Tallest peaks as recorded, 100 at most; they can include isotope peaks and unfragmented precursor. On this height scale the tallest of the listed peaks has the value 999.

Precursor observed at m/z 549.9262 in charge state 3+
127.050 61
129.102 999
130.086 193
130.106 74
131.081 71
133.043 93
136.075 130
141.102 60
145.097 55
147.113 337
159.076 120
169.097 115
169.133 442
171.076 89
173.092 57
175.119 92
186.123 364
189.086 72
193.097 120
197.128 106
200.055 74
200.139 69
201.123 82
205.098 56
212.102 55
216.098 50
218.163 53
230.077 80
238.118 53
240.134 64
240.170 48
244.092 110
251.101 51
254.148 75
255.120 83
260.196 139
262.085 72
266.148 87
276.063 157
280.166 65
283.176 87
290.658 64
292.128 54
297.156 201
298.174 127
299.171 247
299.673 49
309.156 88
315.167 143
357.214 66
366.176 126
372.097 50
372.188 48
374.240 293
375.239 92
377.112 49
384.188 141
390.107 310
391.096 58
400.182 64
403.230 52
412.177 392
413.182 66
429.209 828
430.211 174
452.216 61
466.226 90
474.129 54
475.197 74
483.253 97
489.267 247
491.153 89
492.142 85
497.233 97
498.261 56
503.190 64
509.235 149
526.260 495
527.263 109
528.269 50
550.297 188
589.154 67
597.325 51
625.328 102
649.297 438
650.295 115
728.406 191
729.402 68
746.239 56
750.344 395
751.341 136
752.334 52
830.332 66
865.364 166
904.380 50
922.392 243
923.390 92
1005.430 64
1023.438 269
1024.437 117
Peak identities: 129.102: y1-18 | 130.086: y1-17 | 130.106: y1-18+i | 131.081: internal TG-28 | 133.043: imm C(cam) | 147.113: y1 | 159.076: internal TG | 169.097: b2-17 | 169.133: internal PV-28 | 186.123: b2 | 197.128: internal PV | 201.123: internal VT | 212.102: internal NP | 216.098: internal EN-28 | 230.077: internal DN | 244.092: internal EN | 255.120: b5-17^2 | 260.196: y2 | 262.085: internal TC[Carbamidomethyl] | 276.063: internal C[Carbamidomethyl]D | 280.166: internal PVT-18 | 297.156: b3-18 | 298.174: internal PVT | 315.167: b3 | 357.214: y3-17 | 372.188: internal KEN | 374.240: y3 | 377.112: internal N[Deamidated]TC[Carbamidomethyl] | 390.107: internal C[Carbamidomethyl]DN | 429.209: b4 | 430.211: b4+i | 489.267: y4 | 491.153: internal TC[Carbamidomethyl]DN | 492.142: internal N[Deamidated]TC[Carbamidomethyl]D | 503.190: internal C[Carbamidomethyl]DNI | 509.235: b5-17 | 526.260: b5 | 527.263: b5+i | 528.269: b5+2i | 625.328: b6 | 649.297: y5 | 650.295: y5+i | 750.344: y6 | 751.341: y6+i | 865.364: y7 | 904.380: y8-18 | 922.392: y8 | 923.390: y8+i | 1005.430: y9-18 | 1023.438: y9 | 1024.437: y9+i
Best hit: GKENPVTGN[Deamidated]TC[Carbamidomethyl]DNIK, almost certain
PTMs: deamidation on N9 and carbamidomethylation on C11; Calculated mass: 1646.7570 Da; Intensity explained: 69%; Backbone bonds with an ion: 13 of 14; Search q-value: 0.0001; Taxon: Proteus mirabilis; Order not shown by the fragments: G1-K2

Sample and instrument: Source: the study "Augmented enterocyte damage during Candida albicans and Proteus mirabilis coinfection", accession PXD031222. The study's record names Candida albicans and Proteus mirabilis HI4320. Sample conditions: strain: HI4320; medium: KBM cell culture medium; treatment: none (unconditioned medium); time: 5 h. Proteolysis was carried out with trypsin. For these measurements the instrument was Q Exactive HF.